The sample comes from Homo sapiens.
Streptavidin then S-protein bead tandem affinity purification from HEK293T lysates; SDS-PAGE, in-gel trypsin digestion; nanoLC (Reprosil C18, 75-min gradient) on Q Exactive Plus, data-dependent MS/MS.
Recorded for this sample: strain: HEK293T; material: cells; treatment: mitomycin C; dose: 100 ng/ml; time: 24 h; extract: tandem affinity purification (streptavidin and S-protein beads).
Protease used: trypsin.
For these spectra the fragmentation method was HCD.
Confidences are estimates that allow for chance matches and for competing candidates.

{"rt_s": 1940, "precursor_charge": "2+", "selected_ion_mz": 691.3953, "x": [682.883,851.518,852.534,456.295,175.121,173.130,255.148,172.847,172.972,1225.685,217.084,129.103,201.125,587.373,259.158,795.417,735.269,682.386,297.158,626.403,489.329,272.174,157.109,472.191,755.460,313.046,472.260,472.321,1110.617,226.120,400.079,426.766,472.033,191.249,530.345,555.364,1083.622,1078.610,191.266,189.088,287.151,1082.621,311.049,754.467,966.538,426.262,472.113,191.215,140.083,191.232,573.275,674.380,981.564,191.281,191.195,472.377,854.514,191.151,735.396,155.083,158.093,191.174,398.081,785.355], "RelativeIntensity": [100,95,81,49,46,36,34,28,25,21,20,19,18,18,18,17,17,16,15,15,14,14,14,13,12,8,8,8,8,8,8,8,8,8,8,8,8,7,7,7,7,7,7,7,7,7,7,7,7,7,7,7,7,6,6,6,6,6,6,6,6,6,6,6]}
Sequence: RFLLGPPQGGSPR, confident
Modified residues: none; Molecular formula: C62H100N20O16; Calculated monoisotopic mass: 1380.7626 Da; Error: +9.7 ppm; Matched intensity: 32%; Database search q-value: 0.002; Source protein: Structure-specific endonuclease subunit SLX4 (SLX4, Q8IY92); Location: 1034-1046; Protein's organism: Homo sapiens; Cleavage: one end was not made by the enzyme
Peak identities:
ion	m/z
y1	175.121
y2	272.174
y8	795.417
y11	1078.610
y12	1225.685
b4	530.345
b5	587.373
b11	1110.617
y1-H2O	157.109
y1-NH3	158.093
y2-NH3	255.148
b2-NH3	287.151
a11	1082.621
parent-H2O++	682.386
parent-NH3++	682.883
a11 13C	1083.622